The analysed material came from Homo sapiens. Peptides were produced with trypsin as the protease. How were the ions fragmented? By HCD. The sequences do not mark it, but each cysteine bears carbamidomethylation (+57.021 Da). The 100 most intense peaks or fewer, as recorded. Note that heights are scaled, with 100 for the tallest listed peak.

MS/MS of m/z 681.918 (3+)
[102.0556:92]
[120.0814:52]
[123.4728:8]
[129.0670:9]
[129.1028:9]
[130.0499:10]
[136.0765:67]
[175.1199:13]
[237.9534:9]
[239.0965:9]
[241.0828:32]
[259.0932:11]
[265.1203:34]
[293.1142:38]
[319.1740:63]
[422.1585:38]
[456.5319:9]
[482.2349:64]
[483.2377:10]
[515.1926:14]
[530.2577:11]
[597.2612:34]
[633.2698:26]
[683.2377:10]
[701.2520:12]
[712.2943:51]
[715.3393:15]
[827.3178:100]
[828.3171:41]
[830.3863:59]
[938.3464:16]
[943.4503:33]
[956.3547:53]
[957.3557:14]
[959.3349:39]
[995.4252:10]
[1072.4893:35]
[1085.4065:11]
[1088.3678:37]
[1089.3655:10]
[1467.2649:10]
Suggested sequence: FN(deam)HDGEEEEEDDDYGSR
P(correct): 0.99
Close rivals: -
Calculated monoisotopic mass: 2042.7250 Da
From protein: Zinc finger CCCH domain-containing protein 14 (ZC3H14, Q6PJT7)
Residues: 308-324
Peak identities: 175.1199 (y1), 319.1740 (y3), 482.2349 (y4), 597.2612 (y5), 712.2943 (y6), 827.3178 (y7), 956.3547 (y8), 1085.4065 (y9), 515.1926 (b4), 701.2520 (b6), 959.3349 (b8), 1088.3678 (b9), 938.3464 (y8-H2O), 241.0828 (int. EE-H2O), 259.0932 (int. EE), 102.0556 (E immonium), 120.0814 (F immonium), 136.0765 (Y immonium), 483.2377 (y4+i), 828.3171 (y7+i), 957.3557 (y8+i), 1089.3655 (b9+i)